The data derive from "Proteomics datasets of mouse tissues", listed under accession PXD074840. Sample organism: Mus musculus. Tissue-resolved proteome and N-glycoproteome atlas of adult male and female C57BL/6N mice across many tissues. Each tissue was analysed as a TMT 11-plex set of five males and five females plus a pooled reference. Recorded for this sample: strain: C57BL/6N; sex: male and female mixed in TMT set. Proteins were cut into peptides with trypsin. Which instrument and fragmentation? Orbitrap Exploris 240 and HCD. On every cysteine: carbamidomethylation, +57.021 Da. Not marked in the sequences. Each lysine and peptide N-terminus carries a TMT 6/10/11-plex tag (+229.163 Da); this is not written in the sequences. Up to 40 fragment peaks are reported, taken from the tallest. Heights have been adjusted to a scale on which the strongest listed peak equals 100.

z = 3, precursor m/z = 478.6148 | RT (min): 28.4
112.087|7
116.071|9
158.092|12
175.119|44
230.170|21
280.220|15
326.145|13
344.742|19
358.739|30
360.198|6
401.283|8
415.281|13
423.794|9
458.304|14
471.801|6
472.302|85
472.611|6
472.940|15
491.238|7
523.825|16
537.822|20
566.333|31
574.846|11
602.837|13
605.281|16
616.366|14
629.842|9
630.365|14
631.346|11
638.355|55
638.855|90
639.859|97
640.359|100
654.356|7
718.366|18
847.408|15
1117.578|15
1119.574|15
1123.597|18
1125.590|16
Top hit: KELNMGQR
Chance of being right: 99%
Modified residues: only the fixed ones
Theoretical neutral mass: 1432.8226 Da
Precursor mass error: -0.0 ppm
Precursor neutral mass: 1432.823 Da
Order taken from the database: none
Fragment matches: 472.302 (b4²⁺) | 175.119 (y1) | 566.333 (b6²⁺) | 358.739 (b2²⁺) | 230.170 (whole tag) | 537.822 (b5²⁺) | 718.366 (y6) | 605.281 (y5) | 847.408 (y7) | 472.940 (precursor-NH3³⁺) | 630.365 (b7²⁺) | 415.281 (b3²⁺) | 158.092 (y1-NH3) | 491.238 (y4) | 112.087 (imm R-NH3) | 472.611 (precursor-H2O³⁺) | 360.198 (y3)